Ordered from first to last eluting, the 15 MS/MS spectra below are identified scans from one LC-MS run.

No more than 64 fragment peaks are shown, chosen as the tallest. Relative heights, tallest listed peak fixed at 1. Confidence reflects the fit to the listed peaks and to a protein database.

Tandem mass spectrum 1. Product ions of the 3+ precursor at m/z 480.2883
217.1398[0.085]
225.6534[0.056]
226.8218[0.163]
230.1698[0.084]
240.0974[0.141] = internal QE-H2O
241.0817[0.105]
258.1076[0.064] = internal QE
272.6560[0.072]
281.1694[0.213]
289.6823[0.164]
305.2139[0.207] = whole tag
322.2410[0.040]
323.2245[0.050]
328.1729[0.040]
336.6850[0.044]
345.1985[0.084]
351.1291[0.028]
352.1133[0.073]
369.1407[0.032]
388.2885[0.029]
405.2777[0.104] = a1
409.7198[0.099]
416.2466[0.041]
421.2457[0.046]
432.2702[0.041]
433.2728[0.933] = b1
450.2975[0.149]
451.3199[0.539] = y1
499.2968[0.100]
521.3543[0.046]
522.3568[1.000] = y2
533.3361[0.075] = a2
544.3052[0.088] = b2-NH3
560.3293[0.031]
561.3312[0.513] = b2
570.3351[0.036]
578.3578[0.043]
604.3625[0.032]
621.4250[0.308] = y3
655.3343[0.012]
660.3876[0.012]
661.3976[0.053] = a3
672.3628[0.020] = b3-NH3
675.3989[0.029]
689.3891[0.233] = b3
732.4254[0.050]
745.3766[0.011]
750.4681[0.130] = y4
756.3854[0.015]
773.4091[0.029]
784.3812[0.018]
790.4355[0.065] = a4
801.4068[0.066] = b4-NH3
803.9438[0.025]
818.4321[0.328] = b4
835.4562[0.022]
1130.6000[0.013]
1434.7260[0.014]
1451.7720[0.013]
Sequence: [TMTpro]-QQQEVAK[TMTpro] (99%)

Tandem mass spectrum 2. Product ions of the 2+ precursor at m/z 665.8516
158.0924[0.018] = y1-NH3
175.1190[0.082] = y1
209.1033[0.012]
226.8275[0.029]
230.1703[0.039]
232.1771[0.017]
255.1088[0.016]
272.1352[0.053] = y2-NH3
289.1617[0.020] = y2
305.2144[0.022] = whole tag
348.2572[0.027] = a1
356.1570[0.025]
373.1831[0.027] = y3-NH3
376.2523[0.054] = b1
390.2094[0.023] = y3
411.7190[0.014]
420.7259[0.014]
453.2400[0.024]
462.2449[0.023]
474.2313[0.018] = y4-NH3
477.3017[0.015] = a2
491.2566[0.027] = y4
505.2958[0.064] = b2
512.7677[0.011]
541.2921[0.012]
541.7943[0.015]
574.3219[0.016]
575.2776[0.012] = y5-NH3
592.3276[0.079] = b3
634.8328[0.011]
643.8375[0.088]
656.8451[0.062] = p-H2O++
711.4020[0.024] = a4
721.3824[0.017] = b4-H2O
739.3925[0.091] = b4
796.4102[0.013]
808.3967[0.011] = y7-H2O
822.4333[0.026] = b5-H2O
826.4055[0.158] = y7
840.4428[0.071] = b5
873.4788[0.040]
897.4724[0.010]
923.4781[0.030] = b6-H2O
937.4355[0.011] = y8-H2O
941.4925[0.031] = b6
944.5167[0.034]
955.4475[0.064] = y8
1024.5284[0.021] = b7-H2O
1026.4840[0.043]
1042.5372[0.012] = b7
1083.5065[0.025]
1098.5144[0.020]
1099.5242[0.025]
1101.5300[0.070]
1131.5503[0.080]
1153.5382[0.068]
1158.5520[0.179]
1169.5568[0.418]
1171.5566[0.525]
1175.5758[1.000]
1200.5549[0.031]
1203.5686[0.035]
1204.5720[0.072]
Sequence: [TMTpro]-AESFTTTNR (99%)

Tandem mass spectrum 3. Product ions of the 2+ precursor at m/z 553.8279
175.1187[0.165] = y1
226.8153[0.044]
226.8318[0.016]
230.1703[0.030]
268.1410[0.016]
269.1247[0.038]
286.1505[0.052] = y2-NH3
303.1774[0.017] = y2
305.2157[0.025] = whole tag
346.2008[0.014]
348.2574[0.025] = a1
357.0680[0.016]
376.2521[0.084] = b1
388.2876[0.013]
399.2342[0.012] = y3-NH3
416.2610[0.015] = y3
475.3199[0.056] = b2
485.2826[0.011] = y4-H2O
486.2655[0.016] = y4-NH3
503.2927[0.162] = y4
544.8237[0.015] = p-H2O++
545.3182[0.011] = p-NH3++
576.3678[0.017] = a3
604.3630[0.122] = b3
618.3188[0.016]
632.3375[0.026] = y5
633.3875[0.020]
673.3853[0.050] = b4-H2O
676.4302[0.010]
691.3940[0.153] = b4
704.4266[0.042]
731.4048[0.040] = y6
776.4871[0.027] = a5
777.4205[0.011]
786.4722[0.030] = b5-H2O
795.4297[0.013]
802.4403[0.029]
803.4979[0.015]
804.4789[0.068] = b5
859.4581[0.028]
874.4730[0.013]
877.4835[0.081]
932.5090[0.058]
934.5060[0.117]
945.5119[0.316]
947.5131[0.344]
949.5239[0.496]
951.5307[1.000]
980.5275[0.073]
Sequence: [TMTpro]-AVESLQR (99%)

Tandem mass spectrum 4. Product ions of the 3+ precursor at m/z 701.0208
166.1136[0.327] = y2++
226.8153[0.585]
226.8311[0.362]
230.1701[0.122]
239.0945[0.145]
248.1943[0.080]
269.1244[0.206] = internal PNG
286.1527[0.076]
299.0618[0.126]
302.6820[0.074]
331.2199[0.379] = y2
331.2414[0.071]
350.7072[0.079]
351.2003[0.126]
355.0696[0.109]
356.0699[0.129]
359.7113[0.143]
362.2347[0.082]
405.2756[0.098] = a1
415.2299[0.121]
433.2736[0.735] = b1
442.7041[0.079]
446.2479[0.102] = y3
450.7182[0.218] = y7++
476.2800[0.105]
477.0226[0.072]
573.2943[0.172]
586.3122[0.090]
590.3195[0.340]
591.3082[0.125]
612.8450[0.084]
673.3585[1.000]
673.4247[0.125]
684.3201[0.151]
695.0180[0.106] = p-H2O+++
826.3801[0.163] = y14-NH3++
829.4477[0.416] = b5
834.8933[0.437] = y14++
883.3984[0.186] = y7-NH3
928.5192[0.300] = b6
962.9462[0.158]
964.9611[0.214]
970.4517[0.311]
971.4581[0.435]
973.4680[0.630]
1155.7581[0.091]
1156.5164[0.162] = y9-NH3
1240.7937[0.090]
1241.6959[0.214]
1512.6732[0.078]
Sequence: [TMTpro]-QPNGQVWSPQNDDRR (90%)

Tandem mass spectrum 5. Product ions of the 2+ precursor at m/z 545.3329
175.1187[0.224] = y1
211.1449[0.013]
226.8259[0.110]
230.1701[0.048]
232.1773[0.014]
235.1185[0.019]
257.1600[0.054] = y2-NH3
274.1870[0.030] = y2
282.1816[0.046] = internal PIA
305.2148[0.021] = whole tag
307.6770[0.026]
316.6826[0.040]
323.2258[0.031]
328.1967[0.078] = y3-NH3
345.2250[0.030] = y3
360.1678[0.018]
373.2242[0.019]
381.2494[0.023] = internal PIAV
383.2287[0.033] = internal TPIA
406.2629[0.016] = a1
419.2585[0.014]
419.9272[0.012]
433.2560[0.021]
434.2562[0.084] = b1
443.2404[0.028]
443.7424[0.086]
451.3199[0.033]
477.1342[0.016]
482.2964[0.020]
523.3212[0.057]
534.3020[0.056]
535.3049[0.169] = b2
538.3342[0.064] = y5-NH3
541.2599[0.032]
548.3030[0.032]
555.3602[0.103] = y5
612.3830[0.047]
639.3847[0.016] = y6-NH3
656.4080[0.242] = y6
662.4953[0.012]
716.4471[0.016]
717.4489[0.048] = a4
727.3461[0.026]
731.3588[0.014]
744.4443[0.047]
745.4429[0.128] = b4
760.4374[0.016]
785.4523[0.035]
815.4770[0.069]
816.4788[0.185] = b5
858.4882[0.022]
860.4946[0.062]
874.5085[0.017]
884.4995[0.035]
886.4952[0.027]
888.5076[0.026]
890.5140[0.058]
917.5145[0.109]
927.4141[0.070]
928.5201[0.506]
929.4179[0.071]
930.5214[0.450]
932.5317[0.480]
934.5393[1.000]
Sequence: [TMTpro]-ETPIAVR (95%)

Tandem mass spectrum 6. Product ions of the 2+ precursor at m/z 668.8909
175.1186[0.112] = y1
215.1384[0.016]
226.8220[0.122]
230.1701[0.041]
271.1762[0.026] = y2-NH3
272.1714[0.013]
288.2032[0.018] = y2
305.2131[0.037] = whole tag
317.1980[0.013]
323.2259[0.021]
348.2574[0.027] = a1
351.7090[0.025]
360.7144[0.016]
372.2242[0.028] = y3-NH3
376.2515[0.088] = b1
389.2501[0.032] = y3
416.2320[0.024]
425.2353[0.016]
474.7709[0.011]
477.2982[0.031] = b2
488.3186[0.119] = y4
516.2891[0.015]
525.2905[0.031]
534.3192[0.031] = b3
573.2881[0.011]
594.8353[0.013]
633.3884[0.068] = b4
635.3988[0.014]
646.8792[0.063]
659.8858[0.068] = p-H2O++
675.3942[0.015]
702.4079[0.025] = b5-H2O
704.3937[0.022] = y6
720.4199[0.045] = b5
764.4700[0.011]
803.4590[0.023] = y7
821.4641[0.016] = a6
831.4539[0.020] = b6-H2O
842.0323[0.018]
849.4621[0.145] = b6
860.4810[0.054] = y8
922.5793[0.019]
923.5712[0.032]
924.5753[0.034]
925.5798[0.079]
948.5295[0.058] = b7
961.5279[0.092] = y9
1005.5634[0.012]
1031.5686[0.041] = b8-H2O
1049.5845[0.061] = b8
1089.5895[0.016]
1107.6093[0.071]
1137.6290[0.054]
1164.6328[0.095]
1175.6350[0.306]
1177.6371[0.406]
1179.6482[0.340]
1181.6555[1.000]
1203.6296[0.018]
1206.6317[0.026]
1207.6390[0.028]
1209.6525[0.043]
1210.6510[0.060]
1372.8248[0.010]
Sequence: [TMTpro]-ATGVSEVTIR (99%)

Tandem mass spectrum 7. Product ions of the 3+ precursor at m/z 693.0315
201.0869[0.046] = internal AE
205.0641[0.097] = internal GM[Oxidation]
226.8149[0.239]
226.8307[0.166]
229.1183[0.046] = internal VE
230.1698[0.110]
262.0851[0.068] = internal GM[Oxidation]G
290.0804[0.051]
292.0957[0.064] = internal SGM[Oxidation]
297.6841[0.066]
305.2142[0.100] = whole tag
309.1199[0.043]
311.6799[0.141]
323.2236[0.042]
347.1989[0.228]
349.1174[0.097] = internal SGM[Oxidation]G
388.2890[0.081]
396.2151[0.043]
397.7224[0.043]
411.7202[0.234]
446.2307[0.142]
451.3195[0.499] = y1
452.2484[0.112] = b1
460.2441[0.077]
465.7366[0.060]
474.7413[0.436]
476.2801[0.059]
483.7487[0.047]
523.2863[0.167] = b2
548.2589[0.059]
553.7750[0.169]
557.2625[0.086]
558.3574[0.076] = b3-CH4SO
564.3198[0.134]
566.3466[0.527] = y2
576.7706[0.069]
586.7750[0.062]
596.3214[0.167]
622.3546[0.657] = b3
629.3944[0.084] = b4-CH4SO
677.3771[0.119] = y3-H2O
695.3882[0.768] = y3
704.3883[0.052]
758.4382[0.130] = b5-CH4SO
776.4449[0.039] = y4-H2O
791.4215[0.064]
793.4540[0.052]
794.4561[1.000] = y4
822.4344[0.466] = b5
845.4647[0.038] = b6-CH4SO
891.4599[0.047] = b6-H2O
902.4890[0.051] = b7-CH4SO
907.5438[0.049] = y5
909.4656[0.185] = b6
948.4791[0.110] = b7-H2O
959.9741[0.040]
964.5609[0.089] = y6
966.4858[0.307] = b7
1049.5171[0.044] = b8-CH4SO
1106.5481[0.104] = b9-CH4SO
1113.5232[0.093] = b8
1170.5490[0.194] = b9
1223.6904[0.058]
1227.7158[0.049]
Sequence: [TMTpro]-M[Oxidation]AVAESGM[Oxidation]GIVEDK[TMTpro] (99%)

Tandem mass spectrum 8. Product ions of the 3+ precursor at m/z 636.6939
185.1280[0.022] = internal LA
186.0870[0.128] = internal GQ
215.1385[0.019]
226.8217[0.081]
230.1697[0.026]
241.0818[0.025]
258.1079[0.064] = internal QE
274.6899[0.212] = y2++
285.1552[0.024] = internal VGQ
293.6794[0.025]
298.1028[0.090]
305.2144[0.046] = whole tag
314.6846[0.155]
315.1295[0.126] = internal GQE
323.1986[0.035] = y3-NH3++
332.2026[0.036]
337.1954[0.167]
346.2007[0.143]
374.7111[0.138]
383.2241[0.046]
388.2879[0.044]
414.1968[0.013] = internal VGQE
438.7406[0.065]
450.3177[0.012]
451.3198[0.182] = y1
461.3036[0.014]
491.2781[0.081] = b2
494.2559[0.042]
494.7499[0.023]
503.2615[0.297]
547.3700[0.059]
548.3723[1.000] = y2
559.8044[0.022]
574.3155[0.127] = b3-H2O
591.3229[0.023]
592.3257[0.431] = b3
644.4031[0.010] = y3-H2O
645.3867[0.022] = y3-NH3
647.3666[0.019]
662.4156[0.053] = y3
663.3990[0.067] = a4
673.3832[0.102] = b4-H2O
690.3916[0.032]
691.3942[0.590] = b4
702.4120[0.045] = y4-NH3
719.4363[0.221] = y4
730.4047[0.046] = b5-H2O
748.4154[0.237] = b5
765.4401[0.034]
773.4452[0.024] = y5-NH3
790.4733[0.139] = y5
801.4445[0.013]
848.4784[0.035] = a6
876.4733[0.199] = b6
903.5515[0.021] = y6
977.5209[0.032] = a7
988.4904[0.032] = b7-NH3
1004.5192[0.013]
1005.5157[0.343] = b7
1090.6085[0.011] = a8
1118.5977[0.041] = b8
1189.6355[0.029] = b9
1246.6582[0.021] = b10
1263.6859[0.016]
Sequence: [TMTpro]-GETVGQELAGNPK[TMTpro] (99%)

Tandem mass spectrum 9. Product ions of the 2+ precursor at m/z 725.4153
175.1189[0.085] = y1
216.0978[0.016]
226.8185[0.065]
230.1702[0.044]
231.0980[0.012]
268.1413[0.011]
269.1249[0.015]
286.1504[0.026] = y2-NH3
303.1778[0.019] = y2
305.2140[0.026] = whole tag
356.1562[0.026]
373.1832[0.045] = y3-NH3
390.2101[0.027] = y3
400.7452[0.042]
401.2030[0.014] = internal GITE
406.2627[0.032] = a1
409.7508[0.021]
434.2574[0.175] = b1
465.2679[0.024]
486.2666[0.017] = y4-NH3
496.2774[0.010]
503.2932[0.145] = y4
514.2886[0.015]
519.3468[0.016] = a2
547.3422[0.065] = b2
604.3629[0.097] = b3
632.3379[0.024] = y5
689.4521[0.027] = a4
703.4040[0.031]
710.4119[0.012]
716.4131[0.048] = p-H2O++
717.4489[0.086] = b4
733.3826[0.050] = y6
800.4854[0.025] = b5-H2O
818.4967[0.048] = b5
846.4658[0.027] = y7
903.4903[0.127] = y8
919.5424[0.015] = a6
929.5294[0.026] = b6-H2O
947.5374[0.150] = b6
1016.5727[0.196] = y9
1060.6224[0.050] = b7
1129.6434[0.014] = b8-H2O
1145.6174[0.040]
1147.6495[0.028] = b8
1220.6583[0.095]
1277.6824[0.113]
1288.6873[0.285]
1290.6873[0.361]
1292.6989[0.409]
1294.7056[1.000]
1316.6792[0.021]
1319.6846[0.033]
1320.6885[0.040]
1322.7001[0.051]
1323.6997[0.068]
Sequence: [TMTpro]-EIGITELSQR (99%)

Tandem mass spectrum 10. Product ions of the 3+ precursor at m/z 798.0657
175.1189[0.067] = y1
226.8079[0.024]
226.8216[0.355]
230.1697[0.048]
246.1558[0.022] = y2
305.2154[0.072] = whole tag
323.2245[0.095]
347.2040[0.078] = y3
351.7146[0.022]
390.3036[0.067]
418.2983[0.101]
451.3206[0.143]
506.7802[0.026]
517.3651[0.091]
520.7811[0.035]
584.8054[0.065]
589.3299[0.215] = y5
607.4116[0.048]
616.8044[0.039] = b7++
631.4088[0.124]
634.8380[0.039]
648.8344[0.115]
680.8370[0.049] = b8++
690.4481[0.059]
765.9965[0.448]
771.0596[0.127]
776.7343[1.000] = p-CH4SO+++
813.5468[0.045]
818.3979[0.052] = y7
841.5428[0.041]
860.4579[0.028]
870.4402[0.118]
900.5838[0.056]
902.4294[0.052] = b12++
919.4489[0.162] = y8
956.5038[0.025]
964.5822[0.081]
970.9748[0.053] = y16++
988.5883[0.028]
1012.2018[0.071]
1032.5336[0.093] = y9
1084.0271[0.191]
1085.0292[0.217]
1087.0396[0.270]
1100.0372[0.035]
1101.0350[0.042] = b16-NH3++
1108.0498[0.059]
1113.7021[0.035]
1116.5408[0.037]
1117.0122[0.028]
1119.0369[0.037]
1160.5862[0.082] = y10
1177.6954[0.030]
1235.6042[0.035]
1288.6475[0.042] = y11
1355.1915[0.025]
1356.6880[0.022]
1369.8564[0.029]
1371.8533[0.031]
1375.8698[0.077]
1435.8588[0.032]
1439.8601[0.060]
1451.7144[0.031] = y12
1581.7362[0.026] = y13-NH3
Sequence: [TMTpro]-M[Oxidation]RGEFYQQLTNDLETAR (99%)

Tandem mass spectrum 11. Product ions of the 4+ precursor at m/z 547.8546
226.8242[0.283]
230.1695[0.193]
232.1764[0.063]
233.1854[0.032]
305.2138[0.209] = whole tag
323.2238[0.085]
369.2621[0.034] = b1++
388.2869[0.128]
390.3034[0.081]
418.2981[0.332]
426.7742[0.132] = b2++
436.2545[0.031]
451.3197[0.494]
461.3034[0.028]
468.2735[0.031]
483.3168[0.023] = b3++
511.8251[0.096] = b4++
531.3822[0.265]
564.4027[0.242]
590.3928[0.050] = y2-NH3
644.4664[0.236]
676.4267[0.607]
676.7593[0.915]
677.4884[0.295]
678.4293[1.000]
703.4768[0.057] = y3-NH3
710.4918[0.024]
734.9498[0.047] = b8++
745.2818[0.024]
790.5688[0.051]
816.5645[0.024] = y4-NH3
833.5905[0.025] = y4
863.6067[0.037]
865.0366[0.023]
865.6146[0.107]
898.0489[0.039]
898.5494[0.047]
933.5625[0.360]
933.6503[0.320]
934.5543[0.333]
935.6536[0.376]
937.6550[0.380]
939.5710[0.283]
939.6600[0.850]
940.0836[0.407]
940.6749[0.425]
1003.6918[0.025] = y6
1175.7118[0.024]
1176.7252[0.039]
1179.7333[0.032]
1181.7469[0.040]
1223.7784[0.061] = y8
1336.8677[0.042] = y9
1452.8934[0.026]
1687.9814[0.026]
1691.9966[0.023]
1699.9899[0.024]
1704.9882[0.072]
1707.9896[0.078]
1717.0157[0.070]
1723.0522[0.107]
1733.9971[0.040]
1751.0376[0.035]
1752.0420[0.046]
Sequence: [TMTpro]-K[TMTpro]DLGYGLLLK[TMTpro]R (90%)

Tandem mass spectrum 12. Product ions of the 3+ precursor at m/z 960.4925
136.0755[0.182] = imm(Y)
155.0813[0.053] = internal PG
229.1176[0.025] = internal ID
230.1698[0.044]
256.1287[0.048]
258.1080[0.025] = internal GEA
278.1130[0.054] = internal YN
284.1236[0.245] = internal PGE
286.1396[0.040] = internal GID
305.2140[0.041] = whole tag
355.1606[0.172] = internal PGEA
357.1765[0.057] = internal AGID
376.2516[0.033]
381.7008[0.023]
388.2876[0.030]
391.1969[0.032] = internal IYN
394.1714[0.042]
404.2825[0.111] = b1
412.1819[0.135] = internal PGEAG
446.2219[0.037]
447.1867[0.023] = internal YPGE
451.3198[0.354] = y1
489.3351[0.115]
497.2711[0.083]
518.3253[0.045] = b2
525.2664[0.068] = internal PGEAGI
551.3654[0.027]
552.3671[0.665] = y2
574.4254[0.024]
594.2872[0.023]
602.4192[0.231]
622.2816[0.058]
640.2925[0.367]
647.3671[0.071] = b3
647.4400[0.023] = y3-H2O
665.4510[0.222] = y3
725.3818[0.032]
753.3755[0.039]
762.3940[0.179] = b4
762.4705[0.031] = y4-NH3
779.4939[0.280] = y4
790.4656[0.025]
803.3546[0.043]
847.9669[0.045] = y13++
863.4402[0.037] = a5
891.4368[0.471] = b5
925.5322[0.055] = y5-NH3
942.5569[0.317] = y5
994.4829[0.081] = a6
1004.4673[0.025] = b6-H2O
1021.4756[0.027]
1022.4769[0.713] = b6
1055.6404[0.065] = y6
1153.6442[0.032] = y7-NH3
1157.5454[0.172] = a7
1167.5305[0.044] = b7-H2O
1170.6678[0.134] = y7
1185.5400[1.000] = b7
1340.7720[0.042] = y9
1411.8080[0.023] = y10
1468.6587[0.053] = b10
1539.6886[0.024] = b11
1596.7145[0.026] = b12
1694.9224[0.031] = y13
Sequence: [TMTpro]-VNEDEMYPGEAGIDIYNLTK[TMTpro] (99%)

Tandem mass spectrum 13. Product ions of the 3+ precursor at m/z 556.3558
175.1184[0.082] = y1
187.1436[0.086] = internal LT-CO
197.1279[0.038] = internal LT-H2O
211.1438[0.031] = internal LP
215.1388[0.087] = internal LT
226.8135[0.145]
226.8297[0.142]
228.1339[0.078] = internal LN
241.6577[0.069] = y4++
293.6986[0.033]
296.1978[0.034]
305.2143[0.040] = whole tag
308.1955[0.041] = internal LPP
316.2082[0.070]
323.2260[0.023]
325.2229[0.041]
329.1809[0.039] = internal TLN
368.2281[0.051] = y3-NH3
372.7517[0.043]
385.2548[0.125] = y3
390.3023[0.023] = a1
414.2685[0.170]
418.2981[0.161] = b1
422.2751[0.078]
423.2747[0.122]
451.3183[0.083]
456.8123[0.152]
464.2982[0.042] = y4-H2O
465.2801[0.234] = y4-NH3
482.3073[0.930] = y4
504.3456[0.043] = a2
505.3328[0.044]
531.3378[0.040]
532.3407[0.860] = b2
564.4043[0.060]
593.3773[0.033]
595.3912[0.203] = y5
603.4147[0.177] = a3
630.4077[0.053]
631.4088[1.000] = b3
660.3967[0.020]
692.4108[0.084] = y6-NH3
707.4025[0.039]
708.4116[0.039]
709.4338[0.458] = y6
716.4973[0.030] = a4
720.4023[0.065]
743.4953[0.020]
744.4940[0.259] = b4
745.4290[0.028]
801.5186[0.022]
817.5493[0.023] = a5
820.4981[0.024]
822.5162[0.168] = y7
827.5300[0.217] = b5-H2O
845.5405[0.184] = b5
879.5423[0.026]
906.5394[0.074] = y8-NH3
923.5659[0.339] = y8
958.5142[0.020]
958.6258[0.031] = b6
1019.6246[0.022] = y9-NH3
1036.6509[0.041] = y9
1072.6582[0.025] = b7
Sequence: [TMTpro]-LNVLTLNLPPLR (99%)

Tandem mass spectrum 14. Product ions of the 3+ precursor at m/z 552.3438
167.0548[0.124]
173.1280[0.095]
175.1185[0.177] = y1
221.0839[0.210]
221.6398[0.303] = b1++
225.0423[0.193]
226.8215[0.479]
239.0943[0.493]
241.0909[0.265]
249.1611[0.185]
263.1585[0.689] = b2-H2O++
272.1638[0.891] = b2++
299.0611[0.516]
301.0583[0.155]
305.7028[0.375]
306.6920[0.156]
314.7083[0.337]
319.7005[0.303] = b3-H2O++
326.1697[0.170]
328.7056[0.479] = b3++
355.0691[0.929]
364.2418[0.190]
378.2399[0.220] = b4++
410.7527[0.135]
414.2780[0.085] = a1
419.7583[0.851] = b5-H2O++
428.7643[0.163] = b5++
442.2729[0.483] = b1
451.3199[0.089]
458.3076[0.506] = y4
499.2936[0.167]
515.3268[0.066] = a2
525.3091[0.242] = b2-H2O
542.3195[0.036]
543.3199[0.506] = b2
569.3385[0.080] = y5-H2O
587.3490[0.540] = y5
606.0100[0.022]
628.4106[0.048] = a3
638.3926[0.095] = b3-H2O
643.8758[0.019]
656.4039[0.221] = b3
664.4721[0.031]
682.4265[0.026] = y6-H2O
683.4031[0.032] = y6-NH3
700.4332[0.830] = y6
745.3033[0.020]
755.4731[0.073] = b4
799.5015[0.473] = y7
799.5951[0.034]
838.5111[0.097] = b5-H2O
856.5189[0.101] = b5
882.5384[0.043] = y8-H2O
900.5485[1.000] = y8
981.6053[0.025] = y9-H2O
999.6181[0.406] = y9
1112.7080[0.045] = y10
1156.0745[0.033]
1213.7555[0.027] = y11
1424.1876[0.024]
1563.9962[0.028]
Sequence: [TMTpro]-HTLVTVLEGLLR (99%)

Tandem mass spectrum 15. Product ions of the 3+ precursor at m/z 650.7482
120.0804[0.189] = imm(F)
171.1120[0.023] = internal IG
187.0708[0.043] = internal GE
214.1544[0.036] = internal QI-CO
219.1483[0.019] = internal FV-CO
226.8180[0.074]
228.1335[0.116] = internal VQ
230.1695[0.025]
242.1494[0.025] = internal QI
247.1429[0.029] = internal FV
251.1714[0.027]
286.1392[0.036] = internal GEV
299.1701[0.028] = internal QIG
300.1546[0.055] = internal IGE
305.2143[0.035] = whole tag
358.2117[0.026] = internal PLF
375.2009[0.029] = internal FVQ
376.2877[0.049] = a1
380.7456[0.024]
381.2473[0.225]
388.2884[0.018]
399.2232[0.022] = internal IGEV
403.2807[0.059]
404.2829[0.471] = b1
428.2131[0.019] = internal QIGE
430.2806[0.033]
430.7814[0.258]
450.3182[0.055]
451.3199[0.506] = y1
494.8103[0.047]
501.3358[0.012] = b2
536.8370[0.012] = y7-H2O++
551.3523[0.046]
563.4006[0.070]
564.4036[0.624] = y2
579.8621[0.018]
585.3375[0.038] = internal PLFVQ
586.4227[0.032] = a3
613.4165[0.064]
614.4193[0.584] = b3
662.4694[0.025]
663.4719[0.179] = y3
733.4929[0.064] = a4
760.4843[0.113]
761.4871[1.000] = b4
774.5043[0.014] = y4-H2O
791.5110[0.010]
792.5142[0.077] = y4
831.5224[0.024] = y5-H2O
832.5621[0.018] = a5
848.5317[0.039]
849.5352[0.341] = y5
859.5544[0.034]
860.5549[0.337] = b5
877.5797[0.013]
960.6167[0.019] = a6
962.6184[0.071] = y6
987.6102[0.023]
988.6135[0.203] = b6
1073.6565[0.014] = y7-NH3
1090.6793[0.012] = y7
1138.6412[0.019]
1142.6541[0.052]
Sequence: [TMTpro]-VPLFVQIGEVIK[TMTpro] (99%)

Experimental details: Proteolysis: trypsin. Acquisition was done on Orbitrap Fusion Lumos.